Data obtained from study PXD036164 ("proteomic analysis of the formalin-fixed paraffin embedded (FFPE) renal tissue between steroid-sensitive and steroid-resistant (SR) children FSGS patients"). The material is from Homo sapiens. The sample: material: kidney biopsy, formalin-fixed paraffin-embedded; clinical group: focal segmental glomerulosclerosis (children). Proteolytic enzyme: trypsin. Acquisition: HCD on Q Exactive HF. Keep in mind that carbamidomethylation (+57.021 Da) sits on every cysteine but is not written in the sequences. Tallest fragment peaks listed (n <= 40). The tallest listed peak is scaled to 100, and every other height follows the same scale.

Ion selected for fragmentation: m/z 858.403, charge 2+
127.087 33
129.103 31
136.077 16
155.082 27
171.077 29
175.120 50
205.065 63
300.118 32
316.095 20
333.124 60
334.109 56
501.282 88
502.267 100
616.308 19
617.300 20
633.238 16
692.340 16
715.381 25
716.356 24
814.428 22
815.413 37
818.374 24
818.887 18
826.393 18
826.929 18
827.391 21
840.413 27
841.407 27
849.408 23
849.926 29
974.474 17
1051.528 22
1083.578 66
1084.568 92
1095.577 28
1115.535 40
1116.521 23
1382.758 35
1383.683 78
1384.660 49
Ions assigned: y1 175.120, y4 502.267, y5 617.300, y6 716.356, y7 815.413, y10 1084.568, y13 1383.683, y13++ 692.340, b2 205.065, b3 333.124, b3-NH3 316.095, prec-H2O++ 849.408, internal-PSD 300.118
Sequences that fit:
#1 M[Oxidation]GQPSDPTAVVDPQ[Deamidated]TR (55%)
#2 other (45%)
Precursor neutral mass: 1714.791 Da